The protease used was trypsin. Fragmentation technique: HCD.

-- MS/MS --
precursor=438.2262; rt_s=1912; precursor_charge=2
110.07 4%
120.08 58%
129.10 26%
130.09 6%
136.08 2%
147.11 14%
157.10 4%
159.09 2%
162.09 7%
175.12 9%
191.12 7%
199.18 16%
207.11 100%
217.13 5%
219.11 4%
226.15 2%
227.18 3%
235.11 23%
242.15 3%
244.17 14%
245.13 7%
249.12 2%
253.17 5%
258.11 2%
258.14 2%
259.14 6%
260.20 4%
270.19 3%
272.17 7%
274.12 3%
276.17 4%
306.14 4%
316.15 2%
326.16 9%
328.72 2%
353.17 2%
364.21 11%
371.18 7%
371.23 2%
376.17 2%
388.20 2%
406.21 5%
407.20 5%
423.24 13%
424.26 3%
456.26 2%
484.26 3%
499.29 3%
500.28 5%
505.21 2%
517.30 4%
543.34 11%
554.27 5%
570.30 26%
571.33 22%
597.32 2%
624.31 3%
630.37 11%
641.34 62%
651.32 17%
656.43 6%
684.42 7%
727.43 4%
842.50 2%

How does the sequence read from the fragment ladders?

The precursor ion at m/z 438.2262 carries charge 2+, so its neutral mass is 874.438 Da.

Series: y; read from: C-terminus; start: water plus a proton (19.018):
y1 175.12: +156.10 = R
y2 276.17: +101.05 = T
y3 423.24: +147.07 = F
y4 570.30: +147.06 = F
y5 641.34: +71.04 = A
What is left from the last y ion to MH+: 234.11 = a gap that fits A + Y, or F + S, or H + P (order open)

Here is the b series, read from the N-terminus and starting from a proton (1.007):
b2 235.11: +234.10 = a gap that fits A + Y, or F + S, or H + P (order open)
b3 306.14: +71.03 = A

These singly charged ions give only part of the sequence: <gap 234.10>AFFTR.

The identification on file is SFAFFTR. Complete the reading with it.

The gap of 234.10 is SF, calculated 234.100.
The peptide's calculated mass is 874.434 Da.

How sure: 99%
Matched peaks:
120.08 Imm-F
175.12 y1
191.12 int. FA-CO
207.11 a2
219.11 int. FA
235.11 b2
249.12 int. FT
259.14 y2-NH3
276.17 y2
306.14 b3
406.21 y3-NH3
423.24 y3
570.30 y4
624.31 y5-NH3
641.34 y5